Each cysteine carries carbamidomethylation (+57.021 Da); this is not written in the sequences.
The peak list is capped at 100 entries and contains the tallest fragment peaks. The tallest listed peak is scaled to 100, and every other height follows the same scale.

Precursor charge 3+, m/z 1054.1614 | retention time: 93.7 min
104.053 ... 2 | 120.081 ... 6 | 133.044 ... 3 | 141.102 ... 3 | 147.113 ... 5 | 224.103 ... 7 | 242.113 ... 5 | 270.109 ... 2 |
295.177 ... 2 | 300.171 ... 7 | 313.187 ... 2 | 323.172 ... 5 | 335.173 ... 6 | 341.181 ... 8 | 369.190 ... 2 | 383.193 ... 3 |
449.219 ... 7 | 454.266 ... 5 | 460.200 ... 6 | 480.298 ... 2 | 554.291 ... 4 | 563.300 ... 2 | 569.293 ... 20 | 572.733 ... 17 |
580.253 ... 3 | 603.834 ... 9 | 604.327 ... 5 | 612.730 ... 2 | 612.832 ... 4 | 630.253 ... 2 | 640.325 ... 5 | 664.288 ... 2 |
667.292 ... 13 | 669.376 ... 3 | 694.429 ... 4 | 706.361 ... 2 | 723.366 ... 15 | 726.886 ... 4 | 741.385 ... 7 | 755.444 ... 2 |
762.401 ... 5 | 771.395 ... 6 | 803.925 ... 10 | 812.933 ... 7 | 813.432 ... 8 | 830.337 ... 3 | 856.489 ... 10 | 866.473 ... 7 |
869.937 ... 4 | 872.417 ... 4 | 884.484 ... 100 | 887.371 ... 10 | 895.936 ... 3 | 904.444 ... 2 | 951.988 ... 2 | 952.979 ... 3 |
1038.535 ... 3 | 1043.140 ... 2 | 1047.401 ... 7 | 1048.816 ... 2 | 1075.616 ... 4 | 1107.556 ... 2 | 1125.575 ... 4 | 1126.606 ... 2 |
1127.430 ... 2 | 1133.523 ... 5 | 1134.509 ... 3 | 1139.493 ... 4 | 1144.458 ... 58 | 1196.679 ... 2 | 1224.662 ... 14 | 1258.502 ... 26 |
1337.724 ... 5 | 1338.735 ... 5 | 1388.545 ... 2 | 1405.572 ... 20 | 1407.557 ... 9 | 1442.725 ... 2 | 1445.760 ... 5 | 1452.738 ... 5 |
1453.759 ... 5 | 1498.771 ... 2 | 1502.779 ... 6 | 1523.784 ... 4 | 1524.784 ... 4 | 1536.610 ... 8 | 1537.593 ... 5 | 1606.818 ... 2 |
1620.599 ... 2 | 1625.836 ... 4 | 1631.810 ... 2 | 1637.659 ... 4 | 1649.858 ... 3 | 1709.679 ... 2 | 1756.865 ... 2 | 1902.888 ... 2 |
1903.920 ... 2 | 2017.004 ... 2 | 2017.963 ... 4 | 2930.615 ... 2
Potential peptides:
- ESGIRDLIPGSVIDATMFNPCGYSMNGMK, 99%
Modified residues: only the fixed ones; Chemical formula: C134H214N36O44S4; Monoisotopic mass: 3159.4497 Da; Precursor mass error: +4.0 ppm; Matched intensity: 73%; Bonds covered: 18 of 28; Protein: S-adenosylmethionine decarboxylase proenzyme (AMD1, P17707); Protein positions: 206-234; Precursor neutral mass: 3159.462 Da; Residues the ladder does not order: E1-L7, P9-S11, G22-Y23, G27-M28
Explained peaks: y1 147.113, y3 335.173, y4 449.219, y5 580.253, y6 667.292, y8 887.371, y9 1047.401, y10 1144.458, y10 2+ 572.733, y11 1258.502, y12 1405.572, y13 1536.610, y14 1637.659, b7 771.395, b8 884.484, b11 1125.575, b11 2+ 563.300, b12 1224.662, b12 2+ 612.832, b13 1337.724, b13 2+ 669.376, b14 2+ 726.886, b15 1523.784, b15 2+ 762.401, b16 2+ 812.933, b18 2+ 951.988, b19 2017.004, y10-NH3 1127.430, y12-NH3 1388.545, b8-H2O 866.473, b11-H2O 2+ 554.291, b12-H2O 2+ 603.834, b12-NH3 2+ 604.327, b16-H2O 1606.818, b16-H2O 2+ 803.925, b17-NH3 2+ 869.937, a8 856.489, internal-PGS-H2O 224.103, internal-PGS 242.113, internal-PGSV 341.181, internal-PGSVI 454.266, internal-PGSVID 569.293, imm. M 104.053, imm. F 120.081, imm. C(cam) 133.044, b16 2+ isotope 813.432, b13 isotope 1338.735, b15 isotope 1524.784

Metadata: This one is from Homo sapiens. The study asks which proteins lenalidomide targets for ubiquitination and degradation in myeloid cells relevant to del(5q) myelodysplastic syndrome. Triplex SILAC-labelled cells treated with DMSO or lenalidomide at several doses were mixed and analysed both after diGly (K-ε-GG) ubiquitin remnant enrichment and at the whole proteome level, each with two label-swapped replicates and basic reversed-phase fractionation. Sample details: extract: whole proteome; method: triplex SILAC (light/medium/heavy), basic reversed-phase fractionation, Q Exactive; silac mix: light DMSO, medium lenalidomide 1 uM, heavy lenalidomide 10 uM; fraction: 03. Enzymatic digestion was performed using trypsin. Fragmentation: HCD.